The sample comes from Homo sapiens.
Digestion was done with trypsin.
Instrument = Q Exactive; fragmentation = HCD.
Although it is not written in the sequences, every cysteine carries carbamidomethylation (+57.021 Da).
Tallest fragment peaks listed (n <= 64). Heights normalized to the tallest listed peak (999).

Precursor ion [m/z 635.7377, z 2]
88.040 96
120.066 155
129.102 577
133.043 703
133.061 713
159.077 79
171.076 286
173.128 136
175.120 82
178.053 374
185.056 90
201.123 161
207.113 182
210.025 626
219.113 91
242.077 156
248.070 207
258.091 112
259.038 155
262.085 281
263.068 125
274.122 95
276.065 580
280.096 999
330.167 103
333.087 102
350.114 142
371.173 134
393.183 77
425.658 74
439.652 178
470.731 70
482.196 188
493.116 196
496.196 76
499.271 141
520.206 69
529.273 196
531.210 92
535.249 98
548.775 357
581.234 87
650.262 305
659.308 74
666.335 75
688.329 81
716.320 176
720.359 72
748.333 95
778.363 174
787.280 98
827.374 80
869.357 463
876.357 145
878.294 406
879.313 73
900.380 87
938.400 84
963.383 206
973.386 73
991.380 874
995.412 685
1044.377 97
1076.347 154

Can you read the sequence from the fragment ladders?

Precursor neutral mass is 1269.461 Da (m/z 635.7377, charge state 2+).

y series, reading in from the C-terminus, initial value water plus a proton (19.018):
y1 120.066: +101.048 = T
y2 280.096: +160.030 = C(+57.02)
y3 393.183: +113.087 = L/I
y5 650.262: +257.079 = a gap that may be C(+57.02) + P (this step gives no order)
y6 778.363: +128.101 = K
y7 938.400: +160.037 = C(+57.02)
y8 995.412: +57.012 = G
Difference between MH+ and the last y ion: 275.06 = a gap that may be C(+57.02) + D (this step gives no order)

b ladder from the N-terminus, baseline proton = 1.007:
b2 276.065: +275.058 = a gap that may be C(+57.02) + D (this step gives no order)
b3 333.087: +57.022 = G
b4 493.116: +160.029 = C(+57.02)
b ion 878.294: +385.178 = a gap that this step does not resolve
b ion 991.380: +113.086 = L/I
Delta (MH+ - H2O - last b): 261.08 = a gap that may be C(+57.02) + T, or M(+15.99) + N (this step gives no order)

Sequence with mass gaps: [275.058 Da]GCK[257.079 Da]LCT. L = Leu or Ile.

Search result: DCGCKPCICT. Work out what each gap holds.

275.058: DC[+57.0215], 275.058 by calculation
257.079: PC[+57.0215], 257.083 by calculation
Peptide mass: 1269.461 Da (calculated).

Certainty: 99%
Identified fragments: a1 88.040, y1 120.066, C(cam) immonium 133.043, a2 248.070, y2-H2O 262.085, b2 276.065, y2 280.096, b3 333.087, internal-PCI 371.173, y3 393.183, b7^2 439.652, b4 493.116, b8^2 496.196, internal-KPCI 499.271, internal-PCIC 531.210, y5 650.262, y6 778.363, b7 878.294, y7 938.400, a8 963.383, b8 991.380, y8 995.412